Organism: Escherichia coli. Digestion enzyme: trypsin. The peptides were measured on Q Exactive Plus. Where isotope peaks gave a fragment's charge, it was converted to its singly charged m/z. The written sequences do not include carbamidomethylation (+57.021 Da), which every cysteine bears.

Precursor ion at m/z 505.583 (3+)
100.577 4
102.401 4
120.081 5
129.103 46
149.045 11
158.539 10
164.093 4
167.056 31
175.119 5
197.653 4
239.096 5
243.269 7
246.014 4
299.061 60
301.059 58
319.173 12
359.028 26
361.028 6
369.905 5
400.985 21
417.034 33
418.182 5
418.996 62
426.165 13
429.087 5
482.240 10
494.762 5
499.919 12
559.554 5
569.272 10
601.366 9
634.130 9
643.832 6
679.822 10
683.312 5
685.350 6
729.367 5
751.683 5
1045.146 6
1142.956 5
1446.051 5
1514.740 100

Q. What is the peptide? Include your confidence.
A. GVERKDFNSYGSR
Match confidence: very high, 99%

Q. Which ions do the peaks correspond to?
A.
120.081  imm. F
129.103  a2+
175.119  y1+
319.173  y3+
482.240  y4+
569.272  y5+
679.822  y11++
683.312  y6+
685.350  b6+
729.367  y12++
1514.740  prec+

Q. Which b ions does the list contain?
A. b6.